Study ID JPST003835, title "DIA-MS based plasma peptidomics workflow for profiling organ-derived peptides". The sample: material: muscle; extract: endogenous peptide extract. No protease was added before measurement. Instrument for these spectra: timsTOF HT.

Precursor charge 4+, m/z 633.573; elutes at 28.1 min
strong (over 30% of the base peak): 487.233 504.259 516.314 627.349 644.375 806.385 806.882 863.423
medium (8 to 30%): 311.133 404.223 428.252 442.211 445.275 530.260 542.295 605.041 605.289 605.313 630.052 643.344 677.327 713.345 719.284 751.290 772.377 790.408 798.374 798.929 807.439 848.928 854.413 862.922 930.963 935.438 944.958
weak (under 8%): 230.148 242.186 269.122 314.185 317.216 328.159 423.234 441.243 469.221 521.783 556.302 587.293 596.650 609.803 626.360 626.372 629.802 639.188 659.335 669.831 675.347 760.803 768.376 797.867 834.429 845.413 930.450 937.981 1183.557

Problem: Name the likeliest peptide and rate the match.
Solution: KNFNPGNYFTKGGADLYQAQLKG (prob. 0.99)

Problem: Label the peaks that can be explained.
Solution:
ion	m/z
LK internal	242.186
KGGA internal	314.185
y_3	317.216
y_7^2+	404.223
y_4-NH3	428.252
QAQL internal	441.243
y_4	445.275
b_4-NH3	487.233
b_4	504.259
y_5	516.314
y_6-NH3	627.349
y_6	644.375
b_13^2+	713.345
b_7	772.377
y_7-NH3	790.408
b_15-NH3^2+	797.867
y_15^2+	798.929
b_15^2+	806.385
b_15^2+ 13C	806.882
y_7	807.439
b_16-NH3^2+	854.413
b_16^2+	862.922
b_16^2+ 13C	863.423
b_8	935.438
b_10	1183.557

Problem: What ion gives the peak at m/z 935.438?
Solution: Assignment for m/z 935.438: b_8, i.e. the first 8 residues (KNFNPGNY), charge 1+.

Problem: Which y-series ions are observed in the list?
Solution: y3, y4, y5, y6, y7 and y15.

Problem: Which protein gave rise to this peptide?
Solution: Semenoclotin (Q62216), residues 353 to 375.

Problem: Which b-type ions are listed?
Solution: b4, b7, b8, b10, b13, b15 and b16.